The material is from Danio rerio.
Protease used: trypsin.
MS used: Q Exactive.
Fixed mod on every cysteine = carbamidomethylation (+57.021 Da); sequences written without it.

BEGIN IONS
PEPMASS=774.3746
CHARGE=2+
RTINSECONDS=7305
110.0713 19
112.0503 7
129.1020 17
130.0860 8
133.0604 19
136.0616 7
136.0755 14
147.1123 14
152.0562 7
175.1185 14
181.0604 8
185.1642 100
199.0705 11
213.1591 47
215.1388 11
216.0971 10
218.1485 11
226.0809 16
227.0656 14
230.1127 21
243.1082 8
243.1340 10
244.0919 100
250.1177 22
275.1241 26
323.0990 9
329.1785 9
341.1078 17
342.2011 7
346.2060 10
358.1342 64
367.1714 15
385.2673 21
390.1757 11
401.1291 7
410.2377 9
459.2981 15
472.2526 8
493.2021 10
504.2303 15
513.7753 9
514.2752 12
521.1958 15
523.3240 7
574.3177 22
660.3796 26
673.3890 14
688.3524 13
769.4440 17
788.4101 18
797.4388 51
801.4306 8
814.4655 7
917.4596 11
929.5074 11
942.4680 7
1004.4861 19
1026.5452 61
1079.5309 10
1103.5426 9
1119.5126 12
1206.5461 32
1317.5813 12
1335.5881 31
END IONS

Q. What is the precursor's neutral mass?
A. Taking the proton mass 1.00728 off the m/z and then multiplying by 2 gives 1546.735 Da.

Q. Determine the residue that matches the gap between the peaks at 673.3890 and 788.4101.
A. The observed gap, 115.0211, agrees with the residue mass of aspartate (D), 115.0269.

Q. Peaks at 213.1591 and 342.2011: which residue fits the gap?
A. Measured gap 129.0420 versus residue mass 129.0426: a match to glutamate (E).

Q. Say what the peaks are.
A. 129.10 = y1-H2O, 130.09 = y1-NH3, 147.11 = y1, 185.16 = a2, 213.16 = b2, 218.15 = y2, 329.18 = y3-NH3, 342.20 = b3, 346.21 = y3, 574.32 = y5, 673.39 = y6, 788.41 = y7, 917.46 = y8, 1004.49 = y9, 1119.51 = y10, 1206.55 = y11, 1317.58 = y12-H2O, 1335.59 = y12

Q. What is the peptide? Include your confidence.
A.
  VIESDSEDVDLQAK, 99%

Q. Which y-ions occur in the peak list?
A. y1, y2, y3, y5, y6, y7, y8, y9, y10, y11 and y12.

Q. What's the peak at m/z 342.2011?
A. Peak m/z 342.2011 -> b3: the first 3 residues (VIE), charge 1+.